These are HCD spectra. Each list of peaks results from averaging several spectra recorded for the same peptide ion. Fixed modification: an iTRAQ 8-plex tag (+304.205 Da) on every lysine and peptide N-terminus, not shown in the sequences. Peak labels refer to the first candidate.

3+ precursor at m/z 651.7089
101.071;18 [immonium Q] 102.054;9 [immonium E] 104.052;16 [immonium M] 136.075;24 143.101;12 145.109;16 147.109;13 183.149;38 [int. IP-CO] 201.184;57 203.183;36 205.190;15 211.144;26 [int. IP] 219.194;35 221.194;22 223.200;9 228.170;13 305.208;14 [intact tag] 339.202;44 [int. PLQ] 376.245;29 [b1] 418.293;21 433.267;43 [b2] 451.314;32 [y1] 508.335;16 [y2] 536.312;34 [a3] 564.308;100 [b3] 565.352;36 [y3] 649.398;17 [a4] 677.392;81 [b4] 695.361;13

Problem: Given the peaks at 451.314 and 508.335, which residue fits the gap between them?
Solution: The difference is 57.021, which corresponds to glycine (G), residue mass 57.021.

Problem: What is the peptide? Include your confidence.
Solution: AGMIPLQMELGGK
Match confidence: very high, 99%

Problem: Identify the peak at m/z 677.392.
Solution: The signal at m/z 677.392 is annotated b4: the first 4 residues (AGMI), charge 1+.

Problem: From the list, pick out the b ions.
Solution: b1, b2, b3 and b4.

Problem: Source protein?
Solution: NADP-dependent glyceraldehyde-3-phosphate dehydrogenase (ALDH11A3, Q1WIQ6), residues 256 to 268.